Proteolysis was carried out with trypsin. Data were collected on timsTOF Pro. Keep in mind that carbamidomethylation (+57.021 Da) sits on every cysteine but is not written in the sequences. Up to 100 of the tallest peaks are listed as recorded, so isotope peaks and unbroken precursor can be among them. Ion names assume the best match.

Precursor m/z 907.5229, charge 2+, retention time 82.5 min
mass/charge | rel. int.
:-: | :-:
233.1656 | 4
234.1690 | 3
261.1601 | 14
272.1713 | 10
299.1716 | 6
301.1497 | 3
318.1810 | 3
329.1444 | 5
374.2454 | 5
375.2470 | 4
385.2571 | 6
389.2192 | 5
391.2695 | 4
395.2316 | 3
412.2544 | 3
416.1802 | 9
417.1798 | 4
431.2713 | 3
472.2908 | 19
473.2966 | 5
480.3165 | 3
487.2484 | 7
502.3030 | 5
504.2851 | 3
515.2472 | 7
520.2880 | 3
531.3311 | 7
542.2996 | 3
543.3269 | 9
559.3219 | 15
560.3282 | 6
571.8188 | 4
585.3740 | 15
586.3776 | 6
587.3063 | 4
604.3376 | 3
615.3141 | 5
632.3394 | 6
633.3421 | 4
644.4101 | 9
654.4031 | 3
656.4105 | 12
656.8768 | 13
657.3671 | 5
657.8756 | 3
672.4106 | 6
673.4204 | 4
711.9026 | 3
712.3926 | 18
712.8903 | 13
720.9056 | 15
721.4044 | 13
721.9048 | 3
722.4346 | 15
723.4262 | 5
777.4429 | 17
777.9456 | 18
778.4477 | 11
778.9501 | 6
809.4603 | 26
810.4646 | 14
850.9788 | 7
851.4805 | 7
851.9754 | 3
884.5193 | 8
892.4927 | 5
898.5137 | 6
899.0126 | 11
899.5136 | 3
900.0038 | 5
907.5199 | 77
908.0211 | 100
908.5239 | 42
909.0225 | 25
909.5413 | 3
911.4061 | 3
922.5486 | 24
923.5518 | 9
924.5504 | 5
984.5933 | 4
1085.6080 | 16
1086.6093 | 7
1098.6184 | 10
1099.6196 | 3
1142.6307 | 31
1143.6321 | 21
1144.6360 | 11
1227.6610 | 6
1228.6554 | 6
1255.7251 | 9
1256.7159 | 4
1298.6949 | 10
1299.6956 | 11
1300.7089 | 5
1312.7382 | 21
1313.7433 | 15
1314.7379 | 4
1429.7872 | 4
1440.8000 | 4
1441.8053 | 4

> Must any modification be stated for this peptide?
No, none.

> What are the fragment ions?
| m/z | ion |
|---|---|
| 233.1656 | a2 |
| 261.1601 | b2 |
| 272.1713 | y2 |
| 299.1716 | internal LQG |
| 374.2454 | b3 |
| 385.2571 | y3 |
| 389.2192 | internal FLQ |
| 412.2544 | internal LQGL |
| 472.2908 | y4 |
| 473.2966 | y4 M+1 |
| 502.3030 | b4 |
| 531.3311 | a5 |
| 542.2996 | b5-NH3 |
| 559.3219 | b5 |
| 560.3282 | b5 M+1 |
| 571.8188 | y10^2 |
| 585.3740 | y5 |
| 586.3776 | y5 M+1 |
| 644.4101 | a6 |
| 654.4031 | b6-H2O |
| 656.8768 | y12^2 |
| 672.4106 | b6 |
| 711.9026 | y13-H2O^2 |
| 712.3926 | b7-NH3 |
| 720.9056 | y13^2 |
| 721.4044 | y13^2 M+1 |
| 721.9048 | y13^2 M+2 |
| 722.4346 | y6 |
| 777.4429 | y14^2 |
| 777.9456 | y14^2 M+1 |
| 778.4477 | y14^2 M+2 |
| 778.9501 | y14^2 M+3 |
| 809.4603 | y7 |
| 810.4646 | y7 M+1 |
| 850.9788 | y15^2 |
| 851.4805 | y15^2 M+1 |
| 851.9754 | y15^2 M+2 |
| 892.4927 | b8 |
| 898.5137 | precursor-H2O^2 |
| 899.0126 | precursor-NH3^2 |
| 899.5136 | precursor-NH3^2 M+1 |
| 907.5199 | precursor^2 |
| 908.0211 | precursor^2 M+1 |
| 908.5239 | precursor^2 M+2 |
| 909.0225 | precursor^2 M+3 |
| 922.5486 | y8 |
| 923.5518 | y8 M+1 |
| 924.5504 | y8 M+2 |
| 1085.6080 | y9 |
| 1086.6093 | y9 M+1 |
| 1142.6307 | y10 |
| 1143.6321 | y10 M+1 |
| 1144.6360 | y10 M+2 |
| 1255.7251 | y11 |
| 1312.7382 | y12 |
| 1313.7433 | y12 M+1 |
| 1314.7379 | y12 M+2 |
| 1429.7872 | b13 |
| 1440.8000 | y13 |
| 1441.8053 | y13 M+1 |

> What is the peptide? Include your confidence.
LFLQGLGYISHLSIPR
Posterior probability: 99%

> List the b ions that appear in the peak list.
b2, b3, b4, b5, b6, b8 and b13.

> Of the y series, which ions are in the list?
y2, y3, y4, y5, y6, y7, y8, y9, y10, y11, y12, y13, y14 and y15.

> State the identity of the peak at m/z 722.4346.
m/z 722.4346 = y6; the last 6 residues (HLSIPR), charge 1+.